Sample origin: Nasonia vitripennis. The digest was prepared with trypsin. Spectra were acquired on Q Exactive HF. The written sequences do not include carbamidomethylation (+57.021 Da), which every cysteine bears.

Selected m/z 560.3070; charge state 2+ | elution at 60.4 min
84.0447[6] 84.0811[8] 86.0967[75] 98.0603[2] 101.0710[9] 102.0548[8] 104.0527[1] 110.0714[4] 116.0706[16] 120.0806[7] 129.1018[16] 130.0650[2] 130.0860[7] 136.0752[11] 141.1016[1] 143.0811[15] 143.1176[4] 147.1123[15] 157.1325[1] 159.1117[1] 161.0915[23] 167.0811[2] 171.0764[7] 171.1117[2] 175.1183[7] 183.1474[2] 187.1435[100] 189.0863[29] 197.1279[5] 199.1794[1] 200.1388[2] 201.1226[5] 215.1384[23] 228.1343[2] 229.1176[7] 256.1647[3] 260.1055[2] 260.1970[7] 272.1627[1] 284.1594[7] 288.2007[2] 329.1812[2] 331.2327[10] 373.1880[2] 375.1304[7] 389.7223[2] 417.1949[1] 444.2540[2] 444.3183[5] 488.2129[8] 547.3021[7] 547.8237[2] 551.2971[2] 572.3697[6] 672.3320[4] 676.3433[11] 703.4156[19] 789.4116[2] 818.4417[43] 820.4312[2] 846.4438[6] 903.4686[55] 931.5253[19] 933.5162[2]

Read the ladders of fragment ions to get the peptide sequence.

The precursor at m/z 560.3070 with charge 2+ has a neutral mass of 1118.599 Da.

y series, reading in from the C-terminus, initial value water plus a proton (19.018):
y1 147.1123: +128.0945 = K
y2 260.1970: +113.0847 = L/I
y3 331.2327: +71.0357 = A
y4 444.3183: +113.0856 = L/I
y5 572.3697: +128.0514 = Q
y6 703.4156: +131.0459 = M
y7 818.4417: +115.0261 = D
y8 931.5253: +113.0836 = L/I
What is left from the last y ion to MH+: 188.08 = possibly G + M, or S + T (order not shown)

For the b series, read from the N-terminus and start from a proton (1.007):
b2 189.0863: +188.0790 = possibly G + M, or S + T (order not shown)
b4 417.1949: +228.1086 = possibly D + L/I, or E + V, or M + P (order not shown)

That gives [gap 188.0790]LDMQLALK; these steps do not settle the rest. Mass does not tell L from I, so L stands for either.

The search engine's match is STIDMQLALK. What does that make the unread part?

Gap 188.0790 -> ST (188.080)
Whole peptide: calculated 1118.601 Da, measured 1118.599.

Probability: 99%
Explained peaks: 84.0447 -> Q-NH3 immonium | 84.0811 -> K-NH3 immonium | 86.0967 -> L/I immonium | 101.0710 -> Q immonium | 104.0527 -> M immonium | 129.1018 -> y1-H2O | 130.0860 -> y1-NH3 | 147.1123 -> y1 | 161.0915 -> a2 | 171.0764 -> b2-H2O | 187.1435 -> int(TI-CO) | 189.0863 -> b2 | 197.1279 -> int(TI-H2O) | 201.1226 -> int(ID-CO) | 215.1384 -> int(TI) | 229.1176 -> int(ID) | 260.1055 -> int(MQ) | 260.1970 -> y2 | 284.1594 -> b3-H2O | 331.2327 -> y3 | 373.1880 -> int(MQL) | 375.1304 -> int(DMQ) | 417.1949 -> b4 | 444.3183 -> y4 | 488.2129 -> int(IDMQ) | 551.2971 -> p-H2O++ | 572.3697 -> y5 | 703.4156 -> y6 | 818.4417 -> y7 | 931.5253 -> y8